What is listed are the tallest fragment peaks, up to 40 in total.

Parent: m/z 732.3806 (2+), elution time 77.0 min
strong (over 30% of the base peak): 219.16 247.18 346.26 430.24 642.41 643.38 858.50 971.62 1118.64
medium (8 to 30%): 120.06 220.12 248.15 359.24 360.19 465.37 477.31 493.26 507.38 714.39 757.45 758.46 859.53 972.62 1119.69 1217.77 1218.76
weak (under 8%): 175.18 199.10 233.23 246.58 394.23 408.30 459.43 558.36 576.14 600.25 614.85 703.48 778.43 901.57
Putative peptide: FVVFLTDPDAPSR
Match confidence: almost certain
Modifications: none
Molecular formula: C68H102N16O20
Error: +0.7 ppm
Explained intensity: 81%
Backbone bonds with an ion: 9 of 12
From protein: Phosphatidylethanolamine-binding protein (TGME49_207930, A0A125YWH5)
Location: 99-111
Protein's organism: Toxoplasma gondii
Precursor neutral mass: 1462.747 Da
Order not shown by the fragments: F1-V2, P8-D9, P11-S12
Marked peaks:
- 175.18: y1+
- 219.16: a2+
- 247.18: b2+
- 346.26: b3+
- 359.24: y3+
- 430.24: y4+
- 465.37: a4+
- 477.31: y9-H2O++
- 493.26: b4+
- 642.41: y6+
- 643.38: y6+ M+1
- 757.45: y7+
- 758.46: y7+ M+1
- 858.50: y8+
- 859.53: y8+ M+1
- 901.57: b8-H2O+
- 971.62: y9+
- 972.62: y9+ M+1
- 1118.64: y10+
- 1119.69: y10+ M+1
- 1217.77: y11+
- 1218.76: y11+ M+1

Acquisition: Organism(s): Toxoplasma gondii. Isolated conoid preparation run on 12% Bis-Tris SDS-PAGE, lanes cut into three sections and pooled, in-gel trypsin digestion; 2 h gradient on C18 CSH nanocolumn, Orbitrap Eclipse OT-IT-HCD. Digestion: trypsin. Analysis was carried out on Orbitrap Eclipse. Fragments were measured at unit resolution, so match them within 0.5 m/z.